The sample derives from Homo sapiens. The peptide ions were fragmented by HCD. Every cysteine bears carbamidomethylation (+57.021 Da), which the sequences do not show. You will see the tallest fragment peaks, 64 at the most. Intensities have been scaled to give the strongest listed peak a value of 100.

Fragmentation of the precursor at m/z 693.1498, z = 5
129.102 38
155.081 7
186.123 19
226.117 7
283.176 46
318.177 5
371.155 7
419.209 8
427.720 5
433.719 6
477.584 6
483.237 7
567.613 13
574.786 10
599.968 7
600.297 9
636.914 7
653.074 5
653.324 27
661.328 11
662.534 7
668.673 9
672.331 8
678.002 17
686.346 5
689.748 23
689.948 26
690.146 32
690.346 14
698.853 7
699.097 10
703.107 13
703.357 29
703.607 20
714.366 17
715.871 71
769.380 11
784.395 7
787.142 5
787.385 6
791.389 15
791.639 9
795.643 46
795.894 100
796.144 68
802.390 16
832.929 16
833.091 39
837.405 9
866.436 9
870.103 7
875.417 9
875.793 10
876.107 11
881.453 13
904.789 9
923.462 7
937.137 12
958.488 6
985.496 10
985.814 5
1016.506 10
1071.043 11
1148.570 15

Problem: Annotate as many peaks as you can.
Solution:
* 129.102 = y1-H2O
* 155.081 = b2
* 186.123 = GK internal
* 226.117 = PQ internal
* 283.176 = b3
* 318.177 = y3
* 371.155 = PEGS internal
* 419.209 = b9++
* 433.719 = y8++
* 477.584 = y14+++
* 483.237 = b10++
* 567.613 = b18+++
* 574.786 = y11++
* 599.968 = b19+++
* 600.297 = b19+++ iso1
* 653.324 = b7
* 661.328 = b14++
* 672.331 = y6
* 678.002 = b21+++
* 689.748 = p-NH3^5
* 689.948 = p-NH3^5 iso1
* 690.146 = p-NH3^5 iso2
* 690.346 = p-NH3^5 iso3
* 714.366 = y21+++
* 715.871 = y14++
* 769.380 = y7
* 784.395 = y15++
* 802.390 = b17++
* 832.929 = y16++
* 833.091 = y25+++
* 837.405 = b9
* 866.436 = y8
* 881.453 = y17++
* 904.789 = y27+++
* 923.462 = y9
* 937.137 = y28+++
* 958.488 = y19++
* 1016.506 = b21++
* 1071.043 = y21++
* 1148.570 = y11

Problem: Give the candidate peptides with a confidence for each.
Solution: PGKPEGSPSQGGNKPQGPPPHPGKPQGPPPQEGNK
Conf.: 99%